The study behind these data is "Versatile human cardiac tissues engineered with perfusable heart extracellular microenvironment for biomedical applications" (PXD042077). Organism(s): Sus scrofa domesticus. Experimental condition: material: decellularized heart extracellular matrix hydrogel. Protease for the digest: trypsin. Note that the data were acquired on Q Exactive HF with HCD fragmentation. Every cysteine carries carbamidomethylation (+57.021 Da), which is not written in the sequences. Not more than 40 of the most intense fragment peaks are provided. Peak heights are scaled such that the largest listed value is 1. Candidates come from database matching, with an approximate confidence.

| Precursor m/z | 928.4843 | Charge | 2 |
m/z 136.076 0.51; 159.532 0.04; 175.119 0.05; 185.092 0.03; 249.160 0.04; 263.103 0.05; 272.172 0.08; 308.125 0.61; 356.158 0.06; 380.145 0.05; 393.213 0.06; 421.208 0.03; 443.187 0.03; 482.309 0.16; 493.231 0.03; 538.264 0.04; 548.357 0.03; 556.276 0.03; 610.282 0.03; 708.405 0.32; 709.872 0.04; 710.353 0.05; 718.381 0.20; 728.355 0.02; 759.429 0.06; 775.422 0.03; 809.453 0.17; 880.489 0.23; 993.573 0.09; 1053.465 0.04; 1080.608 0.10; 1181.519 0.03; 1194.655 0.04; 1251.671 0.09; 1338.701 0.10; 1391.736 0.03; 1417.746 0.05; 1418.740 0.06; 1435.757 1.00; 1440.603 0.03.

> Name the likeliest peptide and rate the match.
1. SGYIPSGNSLATPEPIPR, probability 99%

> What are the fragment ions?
{"136.076": "imm(Y)", "175.119": "y(1)", "185.092": "internal PS", "272.172": "y(2)", "308.125": "b(3)", "356.158": "internal PSGN", "393.213": "a(4)", "421.208": "b(4)", "443.187": "internal PSGNS", "482.309": "y(4)", "556.276": "internal PSGNSL", "708.405": "y(6)", "709.872": "y(14)-NH3^2+", "718.381": "y(14)^2+", "809.453": "y(7)", "880.489": "y(8)", "993.573": "y(9)", "1080.608": "y(10)", "1194.655": "y(11)", "1251.671": "y(12)", "1338.701": "y(13)", "1417.746": "y(14)-H2O", "1418.740": "y(14)-NH3", "1435.757": "y(14)"}